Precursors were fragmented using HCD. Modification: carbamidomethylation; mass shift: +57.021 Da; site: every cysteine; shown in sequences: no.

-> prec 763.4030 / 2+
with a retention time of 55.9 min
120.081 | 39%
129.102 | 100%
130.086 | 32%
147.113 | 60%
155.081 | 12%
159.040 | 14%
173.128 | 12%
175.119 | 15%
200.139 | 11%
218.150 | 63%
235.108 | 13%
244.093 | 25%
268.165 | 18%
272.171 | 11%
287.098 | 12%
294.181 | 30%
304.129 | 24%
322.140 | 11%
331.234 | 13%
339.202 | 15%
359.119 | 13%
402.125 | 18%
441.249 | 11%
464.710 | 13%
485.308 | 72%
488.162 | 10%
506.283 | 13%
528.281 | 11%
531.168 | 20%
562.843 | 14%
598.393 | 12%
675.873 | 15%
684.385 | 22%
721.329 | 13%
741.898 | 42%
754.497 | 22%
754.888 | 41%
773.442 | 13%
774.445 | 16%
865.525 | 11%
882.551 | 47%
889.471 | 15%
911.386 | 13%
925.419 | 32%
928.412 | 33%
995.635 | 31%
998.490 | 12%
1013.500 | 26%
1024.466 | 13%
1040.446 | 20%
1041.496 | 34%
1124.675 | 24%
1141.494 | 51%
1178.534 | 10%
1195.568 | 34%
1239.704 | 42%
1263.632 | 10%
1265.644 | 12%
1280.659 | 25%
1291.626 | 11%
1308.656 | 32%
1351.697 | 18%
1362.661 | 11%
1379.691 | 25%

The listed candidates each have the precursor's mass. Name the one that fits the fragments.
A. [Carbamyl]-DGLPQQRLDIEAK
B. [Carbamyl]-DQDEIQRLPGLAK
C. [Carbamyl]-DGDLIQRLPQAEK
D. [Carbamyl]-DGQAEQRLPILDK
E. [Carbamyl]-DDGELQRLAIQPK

[Carbamyl]-DQDEIQRLPGLAK, labeled B.

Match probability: 99%
Fragment ions: 147.113 is y(1), 218.150 is y(2), 331.234 is y(3), 485.308 is y(5), 598.393 is y(6), 754.497 is y(7), 882.551 is y(8), 995.635 is y(9), 1124.675 is y(10), 562.843 is y(10)(2+), 1239.704 is y(11), 684.385 is y(12)(2+), 159.040 is b(1), 287.098 is b(2), 402.125 is b(3), 531.168 is b(4), 928.412 is b(7), 464.710 is b(7)(2+), 1041.496 is b(8), 1195.568 is b(10), 1308.656 is b(11), 1379.691 is b(12), 129.102 is y(1)-18, 130.086 is y(1)-17, 200.139 is y(2)-18, 865.525 is y(8)-17, 675.873 is y(12)-17(2+), 911.386 is b(7)-17, 1024.466 is b(8)-17, 1178.534 is b(10)-17, 1291.626 is b(11)-17, 1362.661 is b(12)-17, 1013.500 is a(8), 1280.659 is a(11), 1351.697 is a(12), 754.888 is p-17(2+), 155.081 is internal-PG, 244.093 is internal-QD, 268.165 is internal-LPG, 339.202 is internal-PGLA